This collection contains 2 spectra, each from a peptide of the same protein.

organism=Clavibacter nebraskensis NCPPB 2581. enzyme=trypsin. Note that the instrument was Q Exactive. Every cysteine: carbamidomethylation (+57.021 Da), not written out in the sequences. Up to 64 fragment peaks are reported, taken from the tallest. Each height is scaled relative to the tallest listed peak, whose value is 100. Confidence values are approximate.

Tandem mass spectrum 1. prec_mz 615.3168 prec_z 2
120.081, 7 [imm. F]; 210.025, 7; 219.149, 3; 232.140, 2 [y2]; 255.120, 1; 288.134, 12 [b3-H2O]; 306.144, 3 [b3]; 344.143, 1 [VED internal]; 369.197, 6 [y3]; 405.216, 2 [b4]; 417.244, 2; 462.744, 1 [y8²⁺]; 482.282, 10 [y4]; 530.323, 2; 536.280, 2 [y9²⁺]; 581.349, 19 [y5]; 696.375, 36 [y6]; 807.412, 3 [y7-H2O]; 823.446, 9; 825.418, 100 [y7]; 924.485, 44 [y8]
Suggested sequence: GTFVEDVLHGR, very high

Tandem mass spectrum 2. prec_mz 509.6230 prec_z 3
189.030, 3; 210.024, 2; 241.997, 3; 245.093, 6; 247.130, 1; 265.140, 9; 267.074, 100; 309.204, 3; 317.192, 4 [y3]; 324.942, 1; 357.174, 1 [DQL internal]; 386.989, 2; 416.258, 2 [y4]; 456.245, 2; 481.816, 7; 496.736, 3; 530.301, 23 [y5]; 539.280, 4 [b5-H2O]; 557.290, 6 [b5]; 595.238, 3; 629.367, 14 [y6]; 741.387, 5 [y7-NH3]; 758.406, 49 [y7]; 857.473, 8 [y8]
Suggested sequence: ITVDQLVEVNVAAR, very high

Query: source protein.
Hypothetical membrane protein (CMN_02345, A0AAI9EL15).

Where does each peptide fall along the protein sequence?
GTFVEDVLHGR (65-75), ITVDQLVEVNVAAR (76-89).

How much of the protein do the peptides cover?
25/227 residues (11%).